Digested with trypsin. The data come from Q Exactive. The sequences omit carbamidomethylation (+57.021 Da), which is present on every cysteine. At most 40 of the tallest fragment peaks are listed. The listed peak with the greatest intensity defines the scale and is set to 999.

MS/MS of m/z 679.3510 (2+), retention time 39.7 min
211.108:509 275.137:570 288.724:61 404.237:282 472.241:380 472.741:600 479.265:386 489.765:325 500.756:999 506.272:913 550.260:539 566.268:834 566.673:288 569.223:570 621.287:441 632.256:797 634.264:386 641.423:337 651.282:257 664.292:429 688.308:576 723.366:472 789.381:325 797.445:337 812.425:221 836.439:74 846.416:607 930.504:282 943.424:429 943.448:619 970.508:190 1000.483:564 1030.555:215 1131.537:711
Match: LLMGPGPAN(deam)AYPR
Est. probability: 0.98
Theoretical neutral mass: 1356.6860 Da | Precursor error: +1.1 ppm | Bonds covered: 7 of 12 | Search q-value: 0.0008 | Protein's organism: Chlamydomonas reinhardtii | Observed mass: 1356.687 Da | Order not shown by the fragments: P7-A8, A10-R13
Matched peaks:
| m/z | ion |
|---|---|
| 472.24 | y9++ |
| 506.27 | y4 |
| 566.27 | y11++ |
| 621.29 | y5 |
| 789.38 | y7 |
| 846.42 | y8 |
| 943.45 | y9 |
| 1000.48 | y10 |
| 1131.54 | y11 |